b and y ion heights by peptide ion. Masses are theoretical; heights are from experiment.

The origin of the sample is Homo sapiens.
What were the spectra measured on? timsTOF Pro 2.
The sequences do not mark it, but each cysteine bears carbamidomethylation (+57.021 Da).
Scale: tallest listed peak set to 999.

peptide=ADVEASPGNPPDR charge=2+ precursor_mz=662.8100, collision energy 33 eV
286.140 999 b3
290.146 614 y2
484.251 763 y4
573.251 732 b6
598.294 894 y5
752.369 459 y7
839.401 168 y8
910.438 465 y9
1035.474 633 b11

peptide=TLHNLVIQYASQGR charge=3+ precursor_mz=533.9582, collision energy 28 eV
352.198 580 b3
360.199 253 y3
447.231 602 y4
466.241 462 b4
518.268 454 y5
579.325 436 b5
678.393 314 b6
681.331 999 y6
684.867 680 b12++
693.368 532 y12++
791.477 201 b7
809.390 428 y7
922.474 545 y8
1082.599 222 b9

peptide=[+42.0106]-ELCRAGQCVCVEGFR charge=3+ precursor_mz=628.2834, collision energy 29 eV
322.187 612 y2
508.251 999 y4
688.299 875 b11++
781.331 875 b13++
1116.492 565 b9